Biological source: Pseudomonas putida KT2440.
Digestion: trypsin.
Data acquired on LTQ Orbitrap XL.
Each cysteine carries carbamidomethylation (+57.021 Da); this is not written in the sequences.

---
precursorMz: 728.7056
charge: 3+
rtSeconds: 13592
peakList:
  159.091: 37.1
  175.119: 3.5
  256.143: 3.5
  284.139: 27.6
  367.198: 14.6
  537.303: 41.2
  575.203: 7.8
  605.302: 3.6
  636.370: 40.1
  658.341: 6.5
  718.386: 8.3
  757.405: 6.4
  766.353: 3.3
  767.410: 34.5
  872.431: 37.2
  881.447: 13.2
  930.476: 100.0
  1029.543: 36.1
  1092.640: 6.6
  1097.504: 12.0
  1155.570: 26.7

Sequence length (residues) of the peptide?
Number of residues: 19.

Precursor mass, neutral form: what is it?
Multiplying (m/z − 1.00728) by 3 gives a neutral mass of 2183.095 Da.

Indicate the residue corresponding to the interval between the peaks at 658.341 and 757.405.
The gap equals 99.064 and corresponds to valine (V), which has a residue mass of 99.068.

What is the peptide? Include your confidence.
1) TKVDVDVDPWVYMVGLGYK [probable]
2) TKVDVDVDPWVYMVGIGYK [unlikely]
I/L variants: identical fragment masses.

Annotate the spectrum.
[(159.091, "immonium W"), (256.143, "int(PW-CO)"), (284.139, "int(PW)"), (367.198, "y3"), (537.303, "y5"), (636.370, "y6"), (658.341, "b6"), (757.405, "b7"), (766.353, "b13-NH3++"), (767.410, "y7"), (872.431, "b8"), (930.476, "y8"), (1029.543, "y9"), (1155.570, "b10")]

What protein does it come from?
Outer membrane protein OprG (oprG, Q88QI8), residues 208 to 226.